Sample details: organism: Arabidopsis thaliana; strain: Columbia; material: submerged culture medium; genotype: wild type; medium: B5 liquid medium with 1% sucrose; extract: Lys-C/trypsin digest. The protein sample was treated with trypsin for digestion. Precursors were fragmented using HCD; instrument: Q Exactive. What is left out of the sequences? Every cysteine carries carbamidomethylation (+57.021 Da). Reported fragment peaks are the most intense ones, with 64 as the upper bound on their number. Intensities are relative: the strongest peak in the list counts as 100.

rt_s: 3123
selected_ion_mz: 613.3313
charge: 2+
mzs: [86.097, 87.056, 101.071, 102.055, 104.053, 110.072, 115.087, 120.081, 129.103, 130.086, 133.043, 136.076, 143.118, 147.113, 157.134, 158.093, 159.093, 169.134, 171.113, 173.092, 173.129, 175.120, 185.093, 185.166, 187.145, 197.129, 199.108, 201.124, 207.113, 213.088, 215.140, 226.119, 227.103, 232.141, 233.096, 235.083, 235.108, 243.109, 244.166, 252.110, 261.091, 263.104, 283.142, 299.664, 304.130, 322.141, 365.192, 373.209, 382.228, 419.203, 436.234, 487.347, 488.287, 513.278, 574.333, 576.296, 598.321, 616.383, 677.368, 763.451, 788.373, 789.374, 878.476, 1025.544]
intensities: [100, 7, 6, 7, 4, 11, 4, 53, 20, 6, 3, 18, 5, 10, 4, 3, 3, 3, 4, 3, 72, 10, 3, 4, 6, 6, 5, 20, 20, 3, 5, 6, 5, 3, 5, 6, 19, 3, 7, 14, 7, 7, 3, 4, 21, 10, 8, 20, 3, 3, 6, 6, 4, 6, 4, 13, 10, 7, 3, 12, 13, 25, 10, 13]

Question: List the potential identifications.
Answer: SIFDFEAIRK (prob. 99%)

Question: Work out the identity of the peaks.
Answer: immonium L/I at 86.097 | a2 at 173.129 | immonium F at 120.081 | y1-H2O at 129.103 | b2 at 201.124 | internal-FD-CO at 235.108 | y8 at 1025.544 | y6 at 763.451 | y1 at 147.113 | y7 at 878.476 | internal-FD at 263.104 | y5 at 616.383 | immonium E at 102.055 | y1-NH3 at 130.086 | y8 2+ at 513.278 | y6 2+ at 382.228

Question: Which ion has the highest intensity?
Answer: The peak at m/z 86.097 comes from immonium L/I, that is, the immonium ion of leucine or isoleucine.

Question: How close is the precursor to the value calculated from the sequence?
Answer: Theoretical m/z = 613.3324, thus error = -1.8 ppm.